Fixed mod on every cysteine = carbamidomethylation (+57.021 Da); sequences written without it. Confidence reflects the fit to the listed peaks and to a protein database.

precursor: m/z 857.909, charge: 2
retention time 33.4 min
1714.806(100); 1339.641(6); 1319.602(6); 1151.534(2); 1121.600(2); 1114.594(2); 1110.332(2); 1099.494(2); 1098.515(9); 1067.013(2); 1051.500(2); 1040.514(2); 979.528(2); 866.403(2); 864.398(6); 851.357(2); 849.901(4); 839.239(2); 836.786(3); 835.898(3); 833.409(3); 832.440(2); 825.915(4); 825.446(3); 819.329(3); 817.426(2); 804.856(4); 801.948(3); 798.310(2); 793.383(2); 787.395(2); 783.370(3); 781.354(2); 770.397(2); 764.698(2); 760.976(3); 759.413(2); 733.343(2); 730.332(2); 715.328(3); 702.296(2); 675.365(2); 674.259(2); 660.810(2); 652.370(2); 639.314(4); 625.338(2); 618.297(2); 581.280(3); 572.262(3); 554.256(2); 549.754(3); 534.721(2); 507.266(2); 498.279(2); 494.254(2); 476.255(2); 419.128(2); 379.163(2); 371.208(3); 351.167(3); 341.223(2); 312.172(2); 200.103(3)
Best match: M[+15.9949]LDLQPHPEGGWYR, strong, 90%
Bonds covered: 4 of 13
Peak identities: 549.754: y9²⁺; 581.280: y4; 833.409: b7-H2O; 864.398: y7; 1098.515: y9; 1339.641: y11

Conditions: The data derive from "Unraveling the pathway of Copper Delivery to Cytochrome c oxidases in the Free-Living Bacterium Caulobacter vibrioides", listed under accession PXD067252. Species sampled: Caulobacter vibrioides NA1000. The protease here was trypsin. MS/MS acquired on timsTOF Pro.